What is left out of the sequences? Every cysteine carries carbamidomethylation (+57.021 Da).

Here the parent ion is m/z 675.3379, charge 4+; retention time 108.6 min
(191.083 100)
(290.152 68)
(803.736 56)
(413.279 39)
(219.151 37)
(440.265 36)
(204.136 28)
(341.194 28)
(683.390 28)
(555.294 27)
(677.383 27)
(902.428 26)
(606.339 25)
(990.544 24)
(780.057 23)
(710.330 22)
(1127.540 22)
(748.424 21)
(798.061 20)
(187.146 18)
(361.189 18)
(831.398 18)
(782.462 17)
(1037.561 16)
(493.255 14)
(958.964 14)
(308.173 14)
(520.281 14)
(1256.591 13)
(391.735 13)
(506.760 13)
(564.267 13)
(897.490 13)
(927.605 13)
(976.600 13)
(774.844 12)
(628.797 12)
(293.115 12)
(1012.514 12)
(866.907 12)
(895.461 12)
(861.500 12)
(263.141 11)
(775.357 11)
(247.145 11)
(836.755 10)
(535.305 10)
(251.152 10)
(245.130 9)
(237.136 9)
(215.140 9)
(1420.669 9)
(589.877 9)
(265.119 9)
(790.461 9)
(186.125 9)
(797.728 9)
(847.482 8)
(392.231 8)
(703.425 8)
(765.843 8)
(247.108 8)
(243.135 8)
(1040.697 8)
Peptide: (carb)-FVAGLNHLAALEYEDDDVKDVHGK
Estimated probability: 90%
Error: +7.0 ppm; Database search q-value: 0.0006; Protein match: Hemelipoglycoprotein, putative (IscW_ISCW021709, B7Q406); Protein positions: 319-342; Precursor neutral mass: 2697.322 Da
Peak labels: 186.125: y2-H2O, 191.083: b1, 204.136: y2, 215.140: internal LE-CO, 237.136: internal VH, 243.135: internal LE, 251.152: internal HL, 265.119: internal EY-CO, 290.152: b2, 293.115: internal EY, 341.194: y3, 361.189: b3, 391.735: y7++, 440.265: y4, 506.760: y9++, 555.294: y5, 564.267: y10++, 628.797: y11++, 683.390: y6, 710.330: y12++, 765.843: y13-H2O++, 774.844: y13++, 780.057: y21+++, 782.462: y7, 803.736: y22+++, 831.398: y14++, 836.755: y23+++, 866.907: y15++, 897.490: y8, 902.428: y16++, 958.964: y17++, 1012.514: y9, 1037.561: b10, 1127.540: y10, 1256.591: y11

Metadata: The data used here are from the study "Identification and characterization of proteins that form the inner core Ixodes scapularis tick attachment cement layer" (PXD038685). Organisms in this study: Ixodes scapularis and Oryctolagus cuniculus. Recorded for this sample: extract: urea protein extract, trypsin digest. The digest was prepared with trypsin. Spectra from Q Exactive HF.